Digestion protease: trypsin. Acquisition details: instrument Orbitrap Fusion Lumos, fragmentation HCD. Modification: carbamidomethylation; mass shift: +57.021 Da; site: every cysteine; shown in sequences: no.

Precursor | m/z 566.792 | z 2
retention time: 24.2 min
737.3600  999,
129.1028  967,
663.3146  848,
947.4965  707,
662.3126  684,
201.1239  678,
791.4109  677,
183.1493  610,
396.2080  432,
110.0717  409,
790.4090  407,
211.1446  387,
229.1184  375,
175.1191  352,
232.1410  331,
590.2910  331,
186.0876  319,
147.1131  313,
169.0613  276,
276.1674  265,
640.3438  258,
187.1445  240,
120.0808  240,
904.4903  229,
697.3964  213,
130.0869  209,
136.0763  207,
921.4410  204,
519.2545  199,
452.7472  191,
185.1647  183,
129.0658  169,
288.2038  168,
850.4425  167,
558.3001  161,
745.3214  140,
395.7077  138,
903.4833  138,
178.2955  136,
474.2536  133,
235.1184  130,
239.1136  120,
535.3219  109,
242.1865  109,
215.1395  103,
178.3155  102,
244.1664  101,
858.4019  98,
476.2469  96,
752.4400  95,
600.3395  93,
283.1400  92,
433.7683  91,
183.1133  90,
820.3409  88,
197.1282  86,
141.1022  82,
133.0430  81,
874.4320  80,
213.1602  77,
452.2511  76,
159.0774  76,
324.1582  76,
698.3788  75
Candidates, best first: {"GQPIFATADGR": "99%"}
Modified residues: none | Formula: C49H77N15O16 | Measured neutral mass: 1131.569 Da | Residues the ladder does not order: G1-Q2, T7-D9
Assigned peaks: {"y7+": 737.3600, "y9+": 947.4965, "y1+": 175.1191, "y2+": 232.1410, "y6+": 590.2910, "b2+": 186.0876, "b2-NH3+": 169.0613, "imm F": 120.0808, "y5+": 519.2545, "y8+": 850.4425, "y9++": 474.2536, "b3+": 283.1400}